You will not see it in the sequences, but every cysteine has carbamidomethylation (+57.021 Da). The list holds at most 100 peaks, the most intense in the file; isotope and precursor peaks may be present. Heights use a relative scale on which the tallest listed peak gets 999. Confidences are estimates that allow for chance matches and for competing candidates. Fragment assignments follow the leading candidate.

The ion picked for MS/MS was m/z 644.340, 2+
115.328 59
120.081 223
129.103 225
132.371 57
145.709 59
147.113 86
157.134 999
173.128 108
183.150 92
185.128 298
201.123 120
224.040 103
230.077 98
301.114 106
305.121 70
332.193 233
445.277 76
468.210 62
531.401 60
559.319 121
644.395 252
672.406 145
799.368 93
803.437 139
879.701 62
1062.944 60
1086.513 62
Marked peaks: y1 147.113; y3 332.193; y4 445.277; y5 559.319; y6 672.406; y7 803.437; b2 185.128; y1-H2O 129.103; b5-NH3 468.210; a2 157.134; int DN 230.077; int DNA 301.114
Match: ALDNAMLNIGQK, firm
PTMs: none
Chemical formula: C54H94N16O18S
Intensity explained: 64%
Cleavages seen: 7 of 11
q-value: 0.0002
Organism: Sordaria macrospora
Residues the ladder does not order: A1-L2, D3-A5, G10-Q11

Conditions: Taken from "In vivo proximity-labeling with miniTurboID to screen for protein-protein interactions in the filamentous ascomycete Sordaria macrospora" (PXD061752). Material from Sordaria macrospora was analysed. Mycelium grown 3 days in BMM, biotin pulse; lysis, Strep-Tactin affinity capture of biotinylated proteins, SDS-PAGE, in-gel trypsin digestion, C18 StageTips; nanoLC C18 on Q Exactive HF, data-dependent top10 HCD; MaxQuant LFQ. Proteolysis: trypsin. Instrument for these spectra: Q Exactive HF. Note that fragments of known charge are reported as if singly charged.